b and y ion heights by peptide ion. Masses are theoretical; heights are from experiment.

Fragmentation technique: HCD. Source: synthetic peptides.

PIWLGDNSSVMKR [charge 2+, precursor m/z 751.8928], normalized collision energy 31
175.119 [17] (y1), 211.144 [45] (b2), 303.214 [3] (y2), 397.223 [56] (b3), 434.254 [6] (y3),
497.243 [6] (y9++), 510.307 [17] (b4), 553.785 [9] (y10++), 567.329 [3] (b5), 620.355 [5] (y5),
646.824 [52] (y11++), 682.356 [3] (b6), 703.366 [11] (y12++), 707.387 [6] (y6), 821.430 [21] (y7),
936.457 [12] (y8), 993.478 [100] (y9), 1106.562 [52] (y10), 1292.642 [50] (y11), 1405.726 [2] (y12)

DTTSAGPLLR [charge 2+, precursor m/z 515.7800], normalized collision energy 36
175.119 [22] (y1), 217.082 [19] (b2), 278.184 [3] (y5++), 288.203 [5] (y2), 401.287 [3] (y3),
498.340 [28] (y4), 555.361 [100] (y5), 626.398 [76] (y6), 713.430 [82] (y7), 814.478 [51] (y8)

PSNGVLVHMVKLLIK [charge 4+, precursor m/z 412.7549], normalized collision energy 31
147.113 [57] (y1), 185.092 [25] (b2), 260.197 [33] (y2), 299.135 [9] (b3), 327.881 [6] (y8+++),
356.156 [64] (b4), 373.281 [21] (y3), 402.722 [20] (b8++), 422.788 [5] (y7++), 455.225 [36] (b5),
468.242 [10] (b9++), 486.365 [19] (y4), 491.318 [100] (y8++), 540.852 [30] (y9++), 568.309 [10] (b6),
597.394 [53] (y10++), 614.460 [13] (y5), 667.377 [7] (b7), 675.439 [9] (y12++), 713.528 [14] (y6),
804.436 [7] (b8), 844.569 [36] (y7), 981.628 [16] (y8)

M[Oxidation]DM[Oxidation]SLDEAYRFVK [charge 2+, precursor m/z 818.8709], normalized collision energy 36
147.113 [36] (y1), 246.181 [11] (y2), 263.070 [60] (b2), 393.250 [11] (y3), 410.105 [26] (b3),
497.137 [6] (b4), 549.351 [19] (y4), 622.750 [7] (b10++), 687.840 [11] (y11++), 712.414 [28] (y5),
783.451 [47] (y6), 912.494 [83] (y7), 1027.521 [100] (y8), 1140.605 [43] (y9), 1227.637 [59] (y10)

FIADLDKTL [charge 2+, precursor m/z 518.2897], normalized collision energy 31
261.160 [50] (b2), 361.245 [22] (y3), 447.224 [8] (b4), 476.271 [11] (y4), 589.356 [15] (y5),
704.383 [18] (y6), 775.420 [100] (y7), 888.504 [10] (y8)

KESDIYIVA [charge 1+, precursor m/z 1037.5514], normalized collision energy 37
258.145 [42] (b2), 345.177 [27] (b3), 460.204 [100] (b4), 573.288 [42] (b5), 736.351 [42] (b6),
849.435 [12] (b7), 948.504 [4] (b8)

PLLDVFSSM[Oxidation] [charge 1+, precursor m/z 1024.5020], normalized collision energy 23
166.053 [2] (y1), 211.144 [2] (b2), 253.085 [4] (y2), 324.228 [9] (b3), 340.117 [7] (y3),
439.255 [34] (b4), 487.186 [27] (y4), 538.324 [79] (b5), 586.254 [17] (y5), 685.392 [100] (b6),
701.281 [15] (y6), 772.424 [60] (b7), 814.365 [18] (y7), 859.456 [46] (b8)

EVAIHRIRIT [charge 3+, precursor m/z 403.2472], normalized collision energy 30
120.066 [13] (y1), 229.118 [2] (b2), 233.150 [2] (y2), 329.722 [5] (y5++), 389.251 [1] (y3),
398.251 [50] (y6++), 454.793 [29] (y7++), 490.312 [100] (y8++), 502.335 [2] (y4), 539.846 [8] (y9++),
544.838 [2] (b9++)

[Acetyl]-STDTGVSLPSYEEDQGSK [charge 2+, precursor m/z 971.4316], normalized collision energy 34
147.113 [4] (y1), 231.098 [1] (b2), 234.145 [4] (y2), 291.166 [8] (y3), 346.124 [18] (b3),
419.225 [22] (y4), 447.172 [33] (b4), 504.194 [33] (b5), 534.252 [21] (y5), 570.246 [4] (y10++),
603.262 [12] (b6), 663.294 [16] (y6), 690.294 [4] (b7), 792.337 [12] (y7), 955.400 [9] (y8),
1042.432 [7] (y9), 1139.485 [100] (y10), 1252.569 [10] (y11), 1339.601 [24] (y12), 1438.670 [3] (y13),
1495.691 [3] (y14)

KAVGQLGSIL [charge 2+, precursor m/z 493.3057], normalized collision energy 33
132.102 [60] (y1), 200.139 [4] (b2), 242.648 [2] (b5++), 245.186 [20] (y2), 299.208 [12] (b3),
327.700 [6] (b7++), 356.229 [2] (b4), 371.216 [7] (b8++), 484.288 [33] (b5), 502.324 [2] (y5),
597.372 [20] (b6), 630.382 [3] (y6), 654.393 [22] (b7), 741.425 [100] (b8), 854.509 [32] (b9)

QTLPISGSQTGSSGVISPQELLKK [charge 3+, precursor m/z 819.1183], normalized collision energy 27
147.113 [2] (y1), 230.114 [23] (b2), 275.208 [3] (y2), 343.198 [15] (b3), 388.292 [2] (y3),
428.269 [4] (y7++), 471.785 [6] (y8++), 501.376 [2] (y4), 528.327 [6] (y9++), 553.334 [2] (b5),
577.861 [1] (y10++), 606.372 [2] (y11++), 649.888 [2] (y12++), 693.404 [2] (y13++), 721.914 [2] (y14++),
772.438 [3] (y15++), 836.467 [3] (y16++), 855.530 [12] (y7), 879.983 [3] (y17++), 908.494 [16] (y18++),
942.562 [17] (y8), 952.010 [37] (y19++), 1008.552 [7] (y20++), 1055.646 [13] (y9), 1057.079 [100] (y21++),
1113.621 [13] (y22++), 1154.714 [2] (y10), 1164.145 [1] (y23++), 1211.736 [5] (y11), 1298.768 [3] (y12),
1385.800 [2] (y13), 1442.821 [2] (y14), 1543.869 [1] (y15)

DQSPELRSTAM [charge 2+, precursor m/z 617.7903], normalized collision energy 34
150.058 [22] (y1), 221.095 [11] (y2), 244.093 [88] (b2), 331.125 [23] (b3), 452.731 [30] (y8++),
496.247 [3] (y9++), 565.276 [10] (y5), 678.360 [25] (y6), 807.403 [13] (y7), 826.405 [2] (b7),
904.456 [100] (y8), 991.488 [59] (y9), 1014.485 [3] (b9), 1085.522 [3] (b10)

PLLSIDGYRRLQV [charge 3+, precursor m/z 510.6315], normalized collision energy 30
211.144 [17] (b2), 324.228 [2] (b3), 446.262 [22] (y7++), 503.775 [1] (y8++), 560.317 [3] (y9++),
603.833 [27] (y10++), 639.371 [1] (b6), 660.375 [100] (y11++), 716.917 [53] (y12++)